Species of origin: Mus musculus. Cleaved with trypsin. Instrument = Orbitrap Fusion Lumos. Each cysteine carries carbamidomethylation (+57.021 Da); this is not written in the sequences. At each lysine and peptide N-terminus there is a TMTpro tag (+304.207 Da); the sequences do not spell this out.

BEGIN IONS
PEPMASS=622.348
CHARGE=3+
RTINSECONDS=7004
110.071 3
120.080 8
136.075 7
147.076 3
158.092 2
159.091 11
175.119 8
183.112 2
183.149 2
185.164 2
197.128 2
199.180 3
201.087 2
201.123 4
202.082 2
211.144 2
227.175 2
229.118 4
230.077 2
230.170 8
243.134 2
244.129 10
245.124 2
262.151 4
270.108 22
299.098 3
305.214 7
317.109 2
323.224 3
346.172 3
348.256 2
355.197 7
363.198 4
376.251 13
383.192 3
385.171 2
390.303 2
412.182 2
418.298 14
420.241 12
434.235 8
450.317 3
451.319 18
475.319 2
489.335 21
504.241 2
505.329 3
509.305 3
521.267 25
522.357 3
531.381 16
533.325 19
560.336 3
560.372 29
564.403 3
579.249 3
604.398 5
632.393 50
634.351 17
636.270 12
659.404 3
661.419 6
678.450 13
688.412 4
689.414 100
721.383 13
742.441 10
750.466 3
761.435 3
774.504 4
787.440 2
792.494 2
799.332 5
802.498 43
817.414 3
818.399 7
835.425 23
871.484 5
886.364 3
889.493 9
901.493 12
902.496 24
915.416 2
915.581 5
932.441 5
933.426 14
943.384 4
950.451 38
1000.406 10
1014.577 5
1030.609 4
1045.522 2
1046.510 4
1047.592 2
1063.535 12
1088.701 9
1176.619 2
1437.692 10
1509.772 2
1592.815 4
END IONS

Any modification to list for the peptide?
Negative.

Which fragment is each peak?
175.12  y1
262.15  y2
363.20  y3
434.24  y4
521.27  y5
634.35  y6
721.38  y7
835.43  y8
950.45  y9
1063.54  y10
1176.62  y11
376.25  b1
489.34  b2
560.37  b3
689.41  b4
802.50  b5
915.58  b6
1030.61  b7
158.09  y1-NH3
245.12  y2-NH3
346.17  y3-NH3
504.24  y5-NH3
817.41  y8-H2O
818.40  y8-NH3
932.44  y9-H2O
933.43  y9-NH3
1045.52  y10-H2O
1046.51  y10-NH3
348.26  a1
661.42  a4
774.50  a5
183.11  int. SL-H2O
199.18  int. LI-CO
201.09  int. AE
201.12  int. SL
202.08  int. NS
227.18  int. LI
229.12  int. ID
230.08  int. DN
243.13  int. EL
299.10  int. DNS-H2O
317.11  int. DNS
305.21  tag ion

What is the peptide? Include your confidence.
#1 ALAELIDNSLSATSR (firm, 99%)

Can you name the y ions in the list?
y1, y2, y3, y4, y5, y6, y7, y8, y9, y10 and y11.